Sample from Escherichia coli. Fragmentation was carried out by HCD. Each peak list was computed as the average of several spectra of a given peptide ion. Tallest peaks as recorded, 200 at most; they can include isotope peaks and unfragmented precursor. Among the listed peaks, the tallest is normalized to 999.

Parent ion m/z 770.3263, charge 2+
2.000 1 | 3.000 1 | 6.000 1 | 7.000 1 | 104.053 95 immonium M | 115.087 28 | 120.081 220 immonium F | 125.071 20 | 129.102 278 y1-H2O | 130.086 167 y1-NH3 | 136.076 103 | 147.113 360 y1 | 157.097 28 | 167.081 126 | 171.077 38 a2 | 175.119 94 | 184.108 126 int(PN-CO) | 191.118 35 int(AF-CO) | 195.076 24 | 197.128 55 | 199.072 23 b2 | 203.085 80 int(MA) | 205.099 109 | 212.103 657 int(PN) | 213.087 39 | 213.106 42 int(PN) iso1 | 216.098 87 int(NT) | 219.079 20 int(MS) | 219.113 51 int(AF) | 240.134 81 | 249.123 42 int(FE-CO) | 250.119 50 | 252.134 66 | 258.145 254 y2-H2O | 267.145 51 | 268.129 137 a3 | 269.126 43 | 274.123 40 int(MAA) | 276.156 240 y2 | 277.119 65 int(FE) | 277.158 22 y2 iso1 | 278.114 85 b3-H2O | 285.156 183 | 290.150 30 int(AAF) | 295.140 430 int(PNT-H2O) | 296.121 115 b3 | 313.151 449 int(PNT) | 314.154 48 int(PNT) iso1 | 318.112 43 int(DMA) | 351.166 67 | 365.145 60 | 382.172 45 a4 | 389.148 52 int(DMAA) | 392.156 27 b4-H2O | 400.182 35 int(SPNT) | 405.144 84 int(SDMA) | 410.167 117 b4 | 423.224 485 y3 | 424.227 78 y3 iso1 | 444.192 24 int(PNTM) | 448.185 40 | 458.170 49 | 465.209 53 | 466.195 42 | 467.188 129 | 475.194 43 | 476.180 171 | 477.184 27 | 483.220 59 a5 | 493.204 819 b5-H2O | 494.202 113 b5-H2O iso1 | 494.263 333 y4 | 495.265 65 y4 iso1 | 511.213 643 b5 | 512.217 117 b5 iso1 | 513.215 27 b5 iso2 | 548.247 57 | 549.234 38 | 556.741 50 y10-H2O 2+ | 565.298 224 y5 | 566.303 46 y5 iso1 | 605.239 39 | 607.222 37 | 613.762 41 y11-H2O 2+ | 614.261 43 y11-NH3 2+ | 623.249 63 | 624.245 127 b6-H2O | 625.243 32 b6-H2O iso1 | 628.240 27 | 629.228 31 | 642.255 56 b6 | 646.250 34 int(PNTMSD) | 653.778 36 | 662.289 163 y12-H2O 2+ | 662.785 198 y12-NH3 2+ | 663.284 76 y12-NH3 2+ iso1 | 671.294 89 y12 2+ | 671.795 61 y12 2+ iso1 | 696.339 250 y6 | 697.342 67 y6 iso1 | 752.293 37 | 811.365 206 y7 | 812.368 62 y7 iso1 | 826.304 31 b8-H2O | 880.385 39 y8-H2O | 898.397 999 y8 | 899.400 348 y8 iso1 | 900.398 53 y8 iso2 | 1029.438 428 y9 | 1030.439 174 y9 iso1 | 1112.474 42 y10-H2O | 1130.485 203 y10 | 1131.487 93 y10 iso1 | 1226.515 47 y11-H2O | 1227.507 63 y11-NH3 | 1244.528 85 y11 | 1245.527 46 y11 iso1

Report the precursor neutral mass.
Neutral mass: 1538.638 Da; formula: (m/z − 1.00728) × 2.

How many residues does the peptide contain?
14 residues.

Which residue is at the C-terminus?
Lysine [K].

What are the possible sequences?
Q(-17.03)SPNTMSDMAAFEK - high

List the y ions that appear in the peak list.
y1, y2, y3, y4, y5, y6, y7, y8, y9, y10, y11 and y12.

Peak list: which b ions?
b2, b3, b4, b5 and b6.

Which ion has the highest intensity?
m/z 898.397 represents y8, namely the last 8 residues (SDMAAFEK), charge 1+.

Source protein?
Cytochrome bo(3) ubiquinol oxidase subunit 2 (cyoA, P0ABJ1), residues 240 to 253.